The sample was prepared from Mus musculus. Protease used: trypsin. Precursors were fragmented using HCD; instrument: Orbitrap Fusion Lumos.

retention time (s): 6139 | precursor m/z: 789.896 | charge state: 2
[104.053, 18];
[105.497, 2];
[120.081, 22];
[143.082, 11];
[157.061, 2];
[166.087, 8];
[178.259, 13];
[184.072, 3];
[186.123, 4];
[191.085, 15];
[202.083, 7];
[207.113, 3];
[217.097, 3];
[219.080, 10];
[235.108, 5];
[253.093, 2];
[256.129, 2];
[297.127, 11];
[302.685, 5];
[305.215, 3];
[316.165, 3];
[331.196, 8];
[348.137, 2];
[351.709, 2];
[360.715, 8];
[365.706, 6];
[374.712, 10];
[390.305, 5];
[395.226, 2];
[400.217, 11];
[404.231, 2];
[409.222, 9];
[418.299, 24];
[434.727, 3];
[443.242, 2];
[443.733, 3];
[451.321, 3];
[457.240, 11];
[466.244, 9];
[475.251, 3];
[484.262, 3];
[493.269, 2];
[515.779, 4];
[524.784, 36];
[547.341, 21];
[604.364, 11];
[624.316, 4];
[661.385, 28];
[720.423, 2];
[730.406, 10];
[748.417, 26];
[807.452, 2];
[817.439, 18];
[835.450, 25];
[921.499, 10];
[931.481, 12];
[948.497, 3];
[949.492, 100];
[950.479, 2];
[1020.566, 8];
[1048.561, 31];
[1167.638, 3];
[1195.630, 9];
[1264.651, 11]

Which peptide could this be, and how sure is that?
[TMTpro]-IEGGSSNVFSMF (0.99)

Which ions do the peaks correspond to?
m/z 104.053: immonium M
m/z 120.081: immonium F
m/z 166.087: y1
m/z 184.072: internal SN-H2O
m/z 191.085: internal SM-CO
m/z 202.083: internal SN
m/z 207.113: internal FS-CO
m/z 217.097: internal FS-H2O
m/z 219.080: internal SM
m/z 235.108: internal FS
m/z 297.127: y2
m/z 305.215: whole tag
m/z 390.305: a1
m/z 418.299: b1
m/z 547.341: b2
m/z 604.364: b3
m/z 661.385: b4
m/z 720.423: a5
m/z 730.406: b5-H2O
m/z 748.417: b5
m/z 807.452: a6
m/z 817.439: b6-H2O
m/z 835.450: b6
m/z 921.499: a7
m/z 931.481: b7-H2O
m/z 949.492: b7
m/z 1020.566: a8
m/z 1048.561: b8
m/z 1167.638: a9
m/z 1195.630: b9
m/z 1264.651: b10-H2O

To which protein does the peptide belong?
Myosin regulatory light chain 2, ventricular/cardiac muscle isoform (Myl2, P51667), residues 10 to 21; it is shared, with other genes numbering 1.

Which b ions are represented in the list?
b1, b2, b3, b4, b5, b6, b7, b8 and b9.

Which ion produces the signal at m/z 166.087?
m/z 166.087 corresponds to y1, i.e. the last residue (F), charge 1+.